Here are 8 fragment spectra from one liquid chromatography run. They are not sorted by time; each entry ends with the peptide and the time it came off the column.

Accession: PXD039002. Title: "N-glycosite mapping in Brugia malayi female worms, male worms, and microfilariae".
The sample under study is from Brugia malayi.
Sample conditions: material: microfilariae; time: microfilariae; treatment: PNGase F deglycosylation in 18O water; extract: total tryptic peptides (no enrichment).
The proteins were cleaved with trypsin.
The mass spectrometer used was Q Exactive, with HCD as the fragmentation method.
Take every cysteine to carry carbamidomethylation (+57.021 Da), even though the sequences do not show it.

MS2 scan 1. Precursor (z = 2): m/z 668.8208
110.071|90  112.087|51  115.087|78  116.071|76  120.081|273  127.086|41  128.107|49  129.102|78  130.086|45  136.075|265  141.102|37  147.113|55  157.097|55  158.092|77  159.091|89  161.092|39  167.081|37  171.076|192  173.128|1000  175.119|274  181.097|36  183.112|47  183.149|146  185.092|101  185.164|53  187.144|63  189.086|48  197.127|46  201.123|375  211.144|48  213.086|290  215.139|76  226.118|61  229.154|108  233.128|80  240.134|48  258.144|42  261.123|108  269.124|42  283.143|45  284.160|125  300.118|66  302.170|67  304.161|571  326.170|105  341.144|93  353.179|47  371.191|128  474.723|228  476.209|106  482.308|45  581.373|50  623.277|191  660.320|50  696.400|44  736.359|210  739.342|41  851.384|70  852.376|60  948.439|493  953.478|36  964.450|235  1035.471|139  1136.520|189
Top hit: SLTSPDLFGDER (near certain, 99%)
Ions assigned:
mz,ion
112.087,immonium R-NH3
120.081,immonium F
157.097,internal-SP-CO
158.092,y1-NH3+
161.092,internal-TS-CO
167.081,internal-SP-H2O
171.076,internal-TS-H2O
173.128,a2+
175.119,y1+
183.112,b2-H2O+
185.092,internal-SP
187.144,internal-LT-CO
189.086,internal-TS
197.127,internal-LT-H2O
201.123,b2+
213.086,internal-PD
215.139,internal-LT
284.160,b3-H2O+
300.118,internal-SPD
302.170,b3+
304.161,y2+
326.170,internal-PDL
371.191,b4-H2O+
474.723,y8++
476.209,y4+
623.277,y5+
736.359,y6+
851.384,y7+
948.439,y8+
1035.471,y9+
1136.520,y10+
Elution time: 69.6 minutes

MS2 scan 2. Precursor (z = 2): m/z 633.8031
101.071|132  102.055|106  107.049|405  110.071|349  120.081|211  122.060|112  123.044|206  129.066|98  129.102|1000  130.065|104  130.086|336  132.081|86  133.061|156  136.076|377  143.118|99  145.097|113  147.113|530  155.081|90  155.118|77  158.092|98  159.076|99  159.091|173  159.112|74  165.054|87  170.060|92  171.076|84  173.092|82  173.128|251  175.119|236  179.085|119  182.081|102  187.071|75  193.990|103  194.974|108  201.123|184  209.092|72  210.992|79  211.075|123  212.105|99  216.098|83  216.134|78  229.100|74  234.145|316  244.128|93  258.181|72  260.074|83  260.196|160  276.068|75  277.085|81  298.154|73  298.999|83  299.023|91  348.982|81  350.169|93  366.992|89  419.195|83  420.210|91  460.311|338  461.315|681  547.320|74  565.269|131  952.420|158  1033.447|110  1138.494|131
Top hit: KWTSTQDADSK (near certain, 99%)
Ions assigned:
mz,ion
101.071,immonium Q
129.102,y1-H2O+
130.086,y1-NH3+
147.113,y1+
159.091,immonium W
216.134,y2-H2O+
234.145,y2+
298.154,b2-NH3+
420.210,y4+
952.420,y9+
1033.447,b9+
1138.494,y10+
Elution time: 19.3 minutes

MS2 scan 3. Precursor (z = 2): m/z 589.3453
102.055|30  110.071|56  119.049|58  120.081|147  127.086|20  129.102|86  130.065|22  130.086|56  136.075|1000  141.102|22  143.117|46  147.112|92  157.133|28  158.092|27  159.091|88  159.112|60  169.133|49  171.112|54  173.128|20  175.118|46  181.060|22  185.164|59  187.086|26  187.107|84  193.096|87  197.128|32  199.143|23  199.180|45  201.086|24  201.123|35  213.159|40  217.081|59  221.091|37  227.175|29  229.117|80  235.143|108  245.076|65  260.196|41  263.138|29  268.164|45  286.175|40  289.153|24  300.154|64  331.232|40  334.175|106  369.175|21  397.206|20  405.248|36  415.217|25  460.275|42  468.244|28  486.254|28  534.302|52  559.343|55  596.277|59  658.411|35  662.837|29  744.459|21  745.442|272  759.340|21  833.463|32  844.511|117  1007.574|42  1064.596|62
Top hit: LGYVSVVEALK (near certain, 99%)
Ions assigned:
mz,ion
102.055,immonium E
129.102,y1-H2O+
130.086,y1-NH3+
136.075,immonium Y
143.117,a2+
147.112,y1+
159.112,internal-VS-CO
171.112,b2+
187.107,internal-VS
193.096,internal-GY-CO
199.143,internal-VV
201.086,internal-EA
201.123,internal-VE-CO
221.091,internal-GY
229.117,internal-VE
235.143,internal-YV-CO
260.196,y2+
263.138,internal-YV
268.164,internal-VSV-H2O
286.175,internal-VSV
300.154,internal-VEA
331.232,y3+
334.175,b3+
415.217,internal-SVVE
460.275,y4+
559.343,y5+
658.411,y6+
745.442,y7+
844.511,y8+
1007.574,y9+
1064.596,y10+
Elution time: 83.4 minutes

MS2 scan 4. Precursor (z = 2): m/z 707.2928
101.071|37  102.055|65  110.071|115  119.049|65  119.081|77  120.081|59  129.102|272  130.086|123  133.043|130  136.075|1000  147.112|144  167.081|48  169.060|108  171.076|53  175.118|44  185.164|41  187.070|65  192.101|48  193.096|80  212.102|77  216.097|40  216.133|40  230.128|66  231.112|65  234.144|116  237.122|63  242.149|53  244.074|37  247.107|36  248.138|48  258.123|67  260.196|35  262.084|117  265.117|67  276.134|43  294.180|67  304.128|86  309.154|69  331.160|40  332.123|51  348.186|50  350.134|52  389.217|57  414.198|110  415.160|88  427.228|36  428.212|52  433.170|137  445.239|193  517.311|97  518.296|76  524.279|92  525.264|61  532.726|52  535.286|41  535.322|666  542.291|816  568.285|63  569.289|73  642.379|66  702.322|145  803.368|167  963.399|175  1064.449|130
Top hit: EGYTCTCPPNSK (near certain, 99%)
Ions assigned:
mz,ion
102.055,a1+
129.102,y1-H2O+
130.086,y1-NH3+
133.043,immonium C(cam)
136.075,immonium Y
147.112,y1+
169.060,b2-H2O+
187.070,b2+
212.102,internal-PN
216.133,y2-H2O+
234.144,y2+
237.122,internal-YT-CO
244.074,internal-TC-H2O
247.107,internal-YT-H2O
262.084,internal-TC
265.117,internal-YT
309.154,internal-PPN
331.160,y3-NH3+
332.123,b3-H2O+
348.186,y3+
350.134,b3+
427.228,y4-H2O+
428.212,y4-NH3+
433.170,b4-H2O+
445.239,y4+
524.279,y5-H2O+
525.264,y5-NH3+
532.726,y9++
542.291,y5+
702.322,y6+
803.368,y7+
963.399,y8+
1064.449,y9+
Elution time: 25.2 minutes

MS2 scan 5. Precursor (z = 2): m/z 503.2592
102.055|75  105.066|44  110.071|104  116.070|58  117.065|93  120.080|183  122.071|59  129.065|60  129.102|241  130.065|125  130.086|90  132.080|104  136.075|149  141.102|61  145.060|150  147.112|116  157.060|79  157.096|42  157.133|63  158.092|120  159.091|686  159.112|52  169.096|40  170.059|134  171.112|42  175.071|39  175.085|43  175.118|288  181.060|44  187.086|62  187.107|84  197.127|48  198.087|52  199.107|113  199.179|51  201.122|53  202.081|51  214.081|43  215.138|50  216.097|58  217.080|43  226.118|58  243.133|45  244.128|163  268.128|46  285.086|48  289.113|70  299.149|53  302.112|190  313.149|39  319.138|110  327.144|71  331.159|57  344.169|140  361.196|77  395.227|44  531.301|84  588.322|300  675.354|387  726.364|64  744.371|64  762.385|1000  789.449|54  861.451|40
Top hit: SGVSSGGLWR (near certain, 99%)
Ions assigned:
mz,ion
117.065,a2+
129.102,internal-GV-CO
145.060,b2+
157.060,internal-SS-H2O
157.096,internal-GV
158.092,y1-NH3+
159.091,immonium W
159.112,internal-VS-CO
169.096,internal-VS-H2O
171.112,internal-GL
175.071,internal-SS
175.118,y1+
187.107,internal-VS
202.081,internal-SGG
226.118,b3-H2O+
244.128,b3+
289.113,internal-SSGG
313.149,b4-H2O+
331.159,b4+
344.169,y2-NH3+
361.196,y2+
531.301,y4+
588.322,y5+
675.354,y6+
744.371,y7-H2O+
762.385,y7+
861.451,y8+
Elution time: 44.2 minutes

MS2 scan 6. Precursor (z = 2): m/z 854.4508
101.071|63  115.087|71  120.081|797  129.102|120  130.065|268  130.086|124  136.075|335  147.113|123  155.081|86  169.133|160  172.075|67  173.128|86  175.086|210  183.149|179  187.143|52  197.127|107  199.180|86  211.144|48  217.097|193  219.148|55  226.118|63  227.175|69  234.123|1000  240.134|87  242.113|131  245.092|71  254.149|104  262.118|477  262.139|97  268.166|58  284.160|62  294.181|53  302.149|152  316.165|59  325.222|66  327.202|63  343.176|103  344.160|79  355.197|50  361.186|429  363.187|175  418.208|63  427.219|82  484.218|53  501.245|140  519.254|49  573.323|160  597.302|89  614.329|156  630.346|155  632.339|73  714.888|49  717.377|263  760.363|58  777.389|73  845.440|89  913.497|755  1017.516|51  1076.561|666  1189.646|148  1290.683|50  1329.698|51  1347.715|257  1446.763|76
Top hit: NFVGTIYPVSGPLTDK (near certain, 99%)
Ions assigned:
mz,ion
120.081,immonium F
129.102,y1-H2O+
130.086,y1-NH3+
136.075,immonium Y
147.113,y1+
155.081,internal-GP
169.133,internal-PV-CO
183.149,internal-PL-CO
197.127,internal-PV
211.144,internal-PL
234.123,a2+
242.113,internal-SGP
245.092,b2-NH3+
262.118,b2+
262.139,y2+
268.166,internal-GPL
284.160,internal-PVS
343.176,b3-H2O+
344.160,b3-NH3+
355.197,internal-SGPL
361.186,b3+
363.187,y3+
418.208,b4+
427.219,internal-PLTD
501.245,b5-H2O+
519.254,b5+
573.323,y5+
614.329,b6-H2O+
630.346,y6+
632.339,b6+
714.888,y14-H2O++
717.377,y7+
777.389,b7-H2O+
845.440,precursor-H2O++
913.497,y9+
1076.561,y10+
1189.646,y11+
1290.683,y12+
1329.698,y13-H2O+
1347.715,y13+
1446.763,b14+
Elution time: 87.8 minutes

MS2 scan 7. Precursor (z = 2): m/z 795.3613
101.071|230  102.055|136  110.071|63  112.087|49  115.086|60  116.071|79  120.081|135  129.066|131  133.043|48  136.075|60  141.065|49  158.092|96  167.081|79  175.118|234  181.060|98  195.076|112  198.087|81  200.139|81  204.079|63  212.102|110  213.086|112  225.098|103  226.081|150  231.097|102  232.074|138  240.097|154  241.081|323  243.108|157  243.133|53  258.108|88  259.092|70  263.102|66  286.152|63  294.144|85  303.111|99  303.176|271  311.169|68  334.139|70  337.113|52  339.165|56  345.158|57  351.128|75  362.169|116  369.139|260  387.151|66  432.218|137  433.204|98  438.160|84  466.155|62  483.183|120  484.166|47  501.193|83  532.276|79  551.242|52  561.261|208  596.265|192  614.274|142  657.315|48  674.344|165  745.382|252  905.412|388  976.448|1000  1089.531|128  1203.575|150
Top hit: EEQNIACALEEQR (near certain, 99%)
Ions assigned:
mz,ion
101.071,immonium Q
102.055,a1+
112.087,immonium R-NH3
133.043,immonium C(cam)
158.092,y1-NH3+
175.118,y1+
204.079,internal-AC-CO
231.097,a2+
232.074,internal-AC
240.097,internal-EQ-H2O
241.081,b2-H2O+
243.108,internal-QN
243.133,internal-LE
258.108,internal-EQ
259.092,b2+
286.152,y2-NH3+
303.111,internal-ACA
303.176,y2+
345.158,internal-IAC
369.139,b3-H2O+
387.151,b3+
432.218,y3+
483.183,b4-H2O+
484.166,b4-NH3+
501.193,b4+
561.261,y4+
596.265,b5-H2O+
614.274,b5+
657.315,y5-NH3+
674.344,y5+
745.382,y6+
905.412,y7+
976.448,y8+
1089.531,y9+
1203.575,y10+
Elution time: 56.7 minutes

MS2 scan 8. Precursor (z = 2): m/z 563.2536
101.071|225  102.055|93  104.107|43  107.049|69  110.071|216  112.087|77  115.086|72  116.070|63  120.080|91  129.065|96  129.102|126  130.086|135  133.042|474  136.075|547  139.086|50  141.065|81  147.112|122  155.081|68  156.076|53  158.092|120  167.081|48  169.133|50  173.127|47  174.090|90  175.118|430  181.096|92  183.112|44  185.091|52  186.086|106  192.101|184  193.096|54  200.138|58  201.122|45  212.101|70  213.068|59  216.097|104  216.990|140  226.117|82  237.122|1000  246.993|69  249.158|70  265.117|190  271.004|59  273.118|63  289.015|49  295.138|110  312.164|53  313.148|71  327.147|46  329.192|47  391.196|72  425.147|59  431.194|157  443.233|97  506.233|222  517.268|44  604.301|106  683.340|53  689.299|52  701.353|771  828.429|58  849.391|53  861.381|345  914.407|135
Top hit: TYCPSQVDR (near certain, 99%)
Ions assigned:
mz,ion
101.071,immonium Q
112.087,immonium R-NH3
133.042,immonium C(cam)
136.075,immonium Y
158.092,y1-NH3+
167.081,internal-PS-H2O
175.118,y1+
185.091,internal-PS
216.097,internal-SQ
237.122,a2+
265.117,b2+
273.118,y2-NH3+
295.138,internal-PSQ-H2O
313.148,internal-PSQ
425.147,b3+
431.194,y7++
517.268,y4+
604.301,y5+
683.340,y6-H2O+
701.353,y6+
861.381,y7+
Elution time: 26.8 minutes